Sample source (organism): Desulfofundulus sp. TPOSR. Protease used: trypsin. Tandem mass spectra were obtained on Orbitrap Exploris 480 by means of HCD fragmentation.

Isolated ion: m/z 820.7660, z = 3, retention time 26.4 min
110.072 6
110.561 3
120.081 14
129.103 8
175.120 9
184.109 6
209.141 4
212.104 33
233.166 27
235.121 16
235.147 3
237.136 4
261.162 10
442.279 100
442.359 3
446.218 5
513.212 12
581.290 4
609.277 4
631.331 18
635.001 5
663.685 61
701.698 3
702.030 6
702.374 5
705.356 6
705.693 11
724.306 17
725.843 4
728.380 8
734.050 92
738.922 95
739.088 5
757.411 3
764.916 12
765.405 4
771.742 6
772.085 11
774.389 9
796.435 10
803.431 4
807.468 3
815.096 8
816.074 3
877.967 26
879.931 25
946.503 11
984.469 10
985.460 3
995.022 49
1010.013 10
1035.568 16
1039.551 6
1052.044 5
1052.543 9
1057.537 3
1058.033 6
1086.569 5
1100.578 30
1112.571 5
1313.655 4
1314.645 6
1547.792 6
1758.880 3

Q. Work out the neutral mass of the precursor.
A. 2459.276 Da, i.e. (m/z − 1.00728) × 3.

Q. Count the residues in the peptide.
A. 22 residues long.

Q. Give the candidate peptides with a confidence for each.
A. FLPNPHYDPALRPLTGNDPAVR
Conf.: very high, 99%

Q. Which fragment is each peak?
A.
m/z 110.072: imm(H)
m/z 120.081: imm(F)
m/z 175.120: y1
m/z 184.109: internal-PN-28
m/z 212.104: internal-PN
m/z 233.166: a2
m/z 235.121: internal-PH
m/z 261.162: b2
m/z 442.279: y4
m/z 446.218: internal-PNPH
m/z 513.212: internal-PHYD
m/z 609.277: internal-PNPHY
m/z 701.698: y19^3+
m/z 702.030: y19^3+ 13C
m/z 702.374: b12-18^2+
m/z 724.306: internal-PNPHYD
m/z 728.380: y7
m/z 734.050: y20^3+
m/z 738.922: y14^2+
m/z 771.742: y21^3+
m/z 796.435: y15^2+
m/z 815.096: precursor-17^3+
m/z 877.967: y16^2+
m/z 946.503: y17^2+
m/z 984.469: b8
m/z 995.022: y18^2+
m/z 1010.013: b18^2+
m/z 1039.551: y10
m/z 1052.044: y19^2+
m/z 1052.543: y19^2+ 13C
m/z 1100.578: y20^2+